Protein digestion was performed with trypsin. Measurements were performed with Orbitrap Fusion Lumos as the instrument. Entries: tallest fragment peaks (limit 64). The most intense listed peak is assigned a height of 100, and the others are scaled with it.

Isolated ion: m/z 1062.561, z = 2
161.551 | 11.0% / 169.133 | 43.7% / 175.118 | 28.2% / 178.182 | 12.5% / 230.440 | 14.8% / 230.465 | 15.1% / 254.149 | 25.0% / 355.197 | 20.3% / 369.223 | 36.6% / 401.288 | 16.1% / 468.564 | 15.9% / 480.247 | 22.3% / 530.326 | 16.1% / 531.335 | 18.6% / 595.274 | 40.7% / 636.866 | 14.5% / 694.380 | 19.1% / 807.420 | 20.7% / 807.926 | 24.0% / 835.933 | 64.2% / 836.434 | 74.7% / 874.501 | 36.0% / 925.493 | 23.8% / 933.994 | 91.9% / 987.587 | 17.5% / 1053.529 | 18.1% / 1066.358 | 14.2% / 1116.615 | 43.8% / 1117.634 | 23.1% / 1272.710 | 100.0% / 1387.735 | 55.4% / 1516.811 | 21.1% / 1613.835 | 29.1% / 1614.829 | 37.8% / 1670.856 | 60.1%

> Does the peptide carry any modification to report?
Yes, this peptide carries deamidation on N9.

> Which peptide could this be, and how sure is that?
SGLPVGPEN(deam)GVELSKEELIR, 0.99

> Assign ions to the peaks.
  175.12 y1
  401.29 y3
  530.33 y4
  874.50 y7
  987.59 y8
  1116.62 y9
  1272.71 y11
  636.87 y11 2+
  1387.74 y12
  694.38 y12 2+
  1516.81 y13
  1613.84 y14
  807.42 y14 2+
  1670.86 y15
  835.93 y15 2+
  933.99 y17 2+
  355.20 b4
  925.49 y17-NH3 2+
  254.15 PVG internal
  480.25 PVGPE internal
  595.27 PVGPEN(deam) internal
  807.93 y14 2+ 13C
  836.43 y15 2+ 13C
  1614.83 y14 13C

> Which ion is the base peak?
m/z 1272.710 is labelled y11, which refers to the last 11 residues (GVELSKEELIR), charge 1+.

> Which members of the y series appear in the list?
y1, y3, y4, y7, y8, y9, y11, y12, y13, y14, y15 and y17.

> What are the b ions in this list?
b4.